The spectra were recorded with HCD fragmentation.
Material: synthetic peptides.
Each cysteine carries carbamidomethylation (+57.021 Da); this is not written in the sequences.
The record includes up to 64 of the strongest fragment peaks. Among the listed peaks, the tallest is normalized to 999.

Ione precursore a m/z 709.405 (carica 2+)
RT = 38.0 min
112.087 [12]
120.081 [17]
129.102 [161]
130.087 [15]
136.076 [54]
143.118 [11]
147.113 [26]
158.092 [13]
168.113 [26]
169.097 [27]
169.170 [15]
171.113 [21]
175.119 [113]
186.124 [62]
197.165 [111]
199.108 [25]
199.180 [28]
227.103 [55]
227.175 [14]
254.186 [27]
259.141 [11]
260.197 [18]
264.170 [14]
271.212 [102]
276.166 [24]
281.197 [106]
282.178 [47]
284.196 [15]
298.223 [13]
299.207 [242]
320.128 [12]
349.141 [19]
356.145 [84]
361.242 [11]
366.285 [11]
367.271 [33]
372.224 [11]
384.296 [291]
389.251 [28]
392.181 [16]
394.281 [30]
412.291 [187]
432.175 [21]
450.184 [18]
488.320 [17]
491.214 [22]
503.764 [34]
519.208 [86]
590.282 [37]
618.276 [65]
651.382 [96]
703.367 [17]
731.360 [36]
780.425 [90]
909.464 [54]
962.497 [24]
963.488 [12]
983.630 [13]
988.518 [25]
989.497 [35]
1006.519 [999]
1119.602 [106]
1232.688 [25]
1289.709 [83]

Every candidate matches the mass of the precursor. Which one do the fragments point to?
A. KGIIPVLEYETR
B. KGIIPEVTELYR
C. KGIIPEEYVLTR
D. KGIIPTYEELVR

Answer: C (KGIIPEEYVLTR). Totals of matched b and y ions: 11 for A, 11 for B, 15 for C and 10 for D.

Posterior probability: 0.99
What each peak is:
112.087 immonium R-17
136.076 immonium Y
143.118 internal GI-28
158.092 y(1)-17
168.113 b(2)-18
169.097 b(2)-17
171.113 internal GI
175.119 y(1)
186.124 b(2)
199.108 internal PE-28
199.180 internal II-28
227.103 internal PE
227.175 internal II
259.141 y(2)-17
271.212 a(3)
276.166 y(2)
281.197 b(3)-18
282.178 b(3)-17
284.196 internal GII
299.207 b(3)
356.145 internal PEE
372.224 y(3)-17
384.296 a(4)
389.251 y(3)
392.181 internal EYV
394.281 b(4)-18
412.291 b(4)
488.320 y(4)
503.764 y(8)^2
519.208 internal PEEY
618.276 internal PEEYV
651.382 y(5)
731.360 internal PEEYVL
780.425 y(6)
909.464 y(7)
989.497 y(8)-17
1006.519 y(8)
1119.602 y(9)
1232.688 y(10)
1289.709 y(11)